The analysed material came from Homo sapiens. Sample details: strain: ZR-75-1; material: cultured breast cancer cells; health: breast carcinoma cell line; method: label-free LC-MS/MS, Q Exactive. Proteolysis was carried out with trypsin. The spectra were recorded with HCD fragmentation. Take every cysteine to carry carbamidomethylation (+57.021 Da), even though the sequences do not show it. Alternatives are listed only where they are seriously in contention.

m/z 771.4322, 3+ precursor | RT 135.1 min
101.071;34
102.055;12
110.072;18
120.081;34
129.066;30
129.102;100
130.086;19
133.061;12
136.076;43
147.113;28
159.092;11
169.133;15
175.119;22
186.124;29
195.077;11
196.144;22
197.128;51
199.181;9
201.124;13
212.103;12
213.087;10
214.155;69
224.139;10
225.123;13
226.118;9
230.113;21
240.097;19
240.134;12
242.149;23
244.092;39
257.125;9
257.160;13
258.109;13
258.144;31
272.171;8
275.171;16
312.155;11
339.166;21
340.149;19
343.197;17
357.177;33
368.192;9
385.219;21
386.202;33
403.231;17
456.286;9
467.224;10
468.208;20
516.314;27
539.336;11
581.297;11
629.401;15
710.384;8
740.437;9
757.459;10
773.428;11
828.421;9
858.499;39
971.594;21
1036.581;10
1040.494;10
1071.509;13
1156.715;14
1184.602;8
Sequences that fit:
  QIDQLSKDEVGKLTQIIQQK [99%]
Elemental formula: C100H174N28O34
Calculated monoisotopic mass: 2311.2747 Da
Precursor error: +0.0 ppm
Matched intensity: 65%
Bond coverage: 11 of 19
From protein: Thyroid receptor-interacting protein 11 (TRIP11, Q15643)
Location: 1045-1064
Species: Homo sapiens
Measured neutral mass: 2311.275 Da
Order taken from the database: Q1-I2, Q4-V10, G11-K12
Ions assigned:
m/z 101.071: a1
m/z 102.055: immonium E
m/z 129.102: y1-H2O
m/z 130.086: y1-NH3
m/z 147.113: y1
m/z 186.124: int. GK
m/z 201.124: int. LS
m/z 212.103: int. TQ-H2O
m/z 214.155: a2
m/z 224.139: b2-H2O
m/z 225.123: b2-NH3
m/z 230.113: int. TQ
m/z 242.149: b2
m/z 244.092: int. DQ
m/z 257.125: int. QQ
m/z 257.160: y2-H2O
m/z 258.144: y2-NH3
m/z 275.171: y2
m/z 339.166: b3-H2O
m/z 340.149: b3-NH3
m/z 343.197: int. LTQ
m/z 357.177: b3
m/z 385.219: y3-H2O
m/z 386.202: y3-NH3
m/z 403.231: y3
m/z 467.224: b4-H2O
m/z 468.208: b4-NH3
m/z 516.314: y4
m/z 581.297: b5-NH3
m/z 629.401: y5
m/z 740.437: y6-NH3
m/z 757.459: y6
m/z 858.499: y7
m/z 971.594: y8
m/z 1040.494: b9-NH3
m/z 1156.715: y10